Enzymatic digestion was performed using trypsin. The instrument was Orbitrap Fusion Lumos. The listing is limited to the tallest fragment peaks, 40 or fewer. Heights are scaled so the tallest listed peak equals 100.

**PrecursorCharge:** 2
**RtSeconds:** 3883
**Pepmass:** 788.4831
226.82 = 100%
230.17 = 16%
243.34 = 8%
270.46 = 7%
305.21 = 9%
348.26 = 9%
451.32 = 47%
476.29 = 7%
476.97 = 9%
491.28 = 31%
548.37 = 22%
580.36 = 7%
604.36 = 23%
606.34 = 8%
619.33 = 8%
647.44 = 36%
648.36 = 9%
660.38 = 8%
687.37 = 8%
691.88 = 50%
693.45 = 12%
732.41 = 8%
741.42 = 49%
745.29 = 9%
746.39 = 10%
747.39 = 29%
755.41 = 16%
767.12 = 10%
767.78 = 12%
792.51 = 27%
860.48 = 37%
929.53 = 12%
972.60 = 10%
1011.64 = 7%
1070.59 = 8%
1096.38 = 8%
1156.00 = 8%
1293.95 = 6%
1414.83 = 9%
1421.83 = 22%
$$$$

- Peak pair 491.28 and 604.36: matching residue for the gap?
  A residue mass of 113.08, that of leucine or isoleucine (L/I), matches the observed gap of 113.08.

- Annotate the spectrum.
  451.32: y1, 647.44: y3, 972.60: y6, 491.28: b2, 604.36: b3, 929.53: b6, 348.26: a1, 305.21: whole tag

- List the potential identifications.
  [+304.2071]-ADLPVEPVK[+304.2071] (fairly high, 90%)